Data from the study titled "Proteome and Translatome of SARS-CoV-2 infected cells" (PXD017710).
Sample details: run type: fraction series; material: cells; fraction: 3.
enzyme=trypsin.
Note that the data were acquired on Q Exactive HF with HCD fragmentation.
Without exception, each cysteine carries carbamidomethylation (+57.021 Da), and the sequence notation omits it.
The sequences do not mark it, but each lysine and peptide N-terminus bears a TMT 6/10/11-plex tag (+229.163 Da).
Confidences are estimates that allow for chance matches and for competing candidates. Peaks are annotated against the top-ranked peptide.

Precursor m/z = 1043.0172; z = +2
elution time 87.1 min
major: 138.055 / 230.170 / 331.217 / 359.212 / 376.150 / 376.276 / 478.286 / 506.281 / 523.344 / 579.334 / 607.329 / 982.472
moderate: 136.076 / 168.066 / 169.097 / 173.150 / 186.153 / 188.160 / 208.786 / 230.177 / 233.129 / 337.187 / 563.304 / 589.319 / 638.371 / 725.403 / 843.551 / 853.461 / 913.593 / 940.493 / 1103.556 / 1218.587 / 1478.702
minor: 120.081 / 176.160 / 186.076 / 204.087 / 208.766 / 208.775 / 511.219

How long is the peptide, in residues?
Residues: 13.

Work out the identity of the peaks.
376.276  y1
523.344  y2
638.371  y3
725.403  y4
853.461  y5
940.493  y6
1103.556  y7
1218.587  y8
1478.702  y10
359.212  b1
506.281  b2
607.329  b3
982.472  b6
589.319  b3-18
331.217  a1
478.286  a2
579.334  a3
376.150  int PYD
120.081  imm F
136.076  imm Y
230.170  intact tag

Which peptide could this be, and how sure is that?
EFTPYDYSQSDFK 0.99